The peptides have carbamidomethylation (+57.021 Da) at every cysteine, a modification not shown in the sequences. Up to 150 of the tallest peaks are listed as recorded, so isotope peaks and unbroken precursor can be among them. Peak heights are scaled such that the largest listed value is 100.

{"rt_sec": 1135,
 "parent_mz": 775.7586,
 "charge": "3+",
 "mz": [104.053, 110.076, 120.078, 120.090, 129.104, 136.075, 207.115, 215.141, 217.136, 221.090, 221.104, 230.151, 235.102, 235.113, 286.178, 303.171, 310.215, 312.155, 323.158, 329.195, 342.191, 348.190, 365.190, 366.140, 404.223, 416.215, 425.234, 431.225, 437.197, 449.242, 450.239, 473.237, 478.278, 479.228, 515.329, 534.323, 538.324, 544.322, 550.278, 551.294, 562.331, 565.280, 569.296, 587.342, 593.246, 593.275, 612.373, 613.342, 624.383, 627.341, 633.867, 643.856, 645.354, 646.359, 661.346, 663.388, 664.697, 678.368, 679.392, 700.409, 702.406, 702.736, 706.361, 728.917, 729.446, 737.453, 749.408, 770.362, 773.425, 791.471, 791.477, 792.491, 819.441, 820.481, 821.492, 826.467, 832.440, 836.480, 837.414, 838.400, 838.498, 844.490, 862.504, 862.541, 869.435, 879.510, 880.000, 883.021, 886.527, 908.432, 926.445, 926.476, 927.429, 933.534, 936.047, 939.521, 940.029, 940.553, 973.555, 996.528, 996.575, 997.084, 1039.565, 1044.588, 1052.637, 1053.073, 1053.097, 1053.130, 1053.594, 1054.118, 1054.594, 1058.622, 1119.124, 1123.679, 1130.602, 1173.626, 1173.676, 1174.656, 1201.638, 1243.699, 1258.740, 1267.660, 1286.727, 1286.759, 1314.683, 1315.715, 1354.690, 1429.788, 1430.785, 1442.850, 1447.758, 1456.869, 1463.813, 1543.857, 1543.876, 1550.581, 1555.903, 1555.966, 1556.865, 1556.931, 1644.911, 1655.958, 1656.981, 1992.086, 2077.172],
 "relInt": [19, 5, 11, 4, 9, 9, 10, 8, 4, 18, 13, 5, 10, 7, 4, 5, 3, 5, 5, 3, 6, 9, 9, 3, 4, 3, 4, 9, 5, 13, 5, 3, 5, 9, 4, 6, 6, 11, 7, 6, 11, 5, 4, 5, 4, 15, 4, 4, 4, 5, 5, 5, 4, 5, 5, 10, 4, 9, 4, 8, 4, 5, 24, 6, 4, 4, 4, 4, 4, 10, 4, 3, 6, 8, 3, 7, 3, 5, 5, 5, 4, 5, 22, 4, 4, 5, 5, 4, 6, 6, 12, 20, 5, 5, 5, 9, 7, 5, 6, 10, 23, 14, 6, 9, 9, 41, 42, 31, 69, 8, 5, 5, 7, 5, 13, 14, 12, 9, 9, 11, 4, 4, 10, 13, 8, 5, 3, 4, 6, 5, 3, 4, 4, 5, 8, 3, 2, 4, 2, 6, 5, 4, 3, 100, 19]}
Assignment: YALTLTKAPVDLLGVAHNNLMA
ID confidence: high
PTMs: none; Theoretical neutral mass: 2324.2562 Da; Cleavages seen: 14 of 21; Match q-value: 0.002; Measured neutral mass: 2324.254 Da
Fragment ions:
104.053,M immonium
136.075,Y immonium
207.115,a2
286.178,int ALT
312.155,int PVD
348.190,b3
365.190,int GVAH
431.225,b4-H2O
449.242,b4
538.324,int PVDLL
544.322,b5-H2O
562.331,b5
645.354,b6-H2O
700.409,b13++
728.917,b14++
770.362,y7
791.471,b7
844.490,b8-H2O
862.504,b8
869.435,y8
926.445,y9
939.521,b18++
940.029,b18++ iso1
996.528,b19++
1044.588,b20-NH3++
1053.097,b20++
1053.594,b20++ iso1
1058.622,b10
1173.626,b11
1258.740,a12
1267.660,y12
1286.727,b12
1456.869,b14
1555.903,b15
1644.911,y16-H2O
1992.086,b19

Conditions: In terms of species, the sample is from Homo sapiens. Conditions of this sample: material: citrate plasma; extract: peptides (anion exchange enrichment, C18 SPE); clinical group: SARS-CoV-2 negative control. Enzyme: none (no digestion step). Spectrometer: Q Exactive Plus.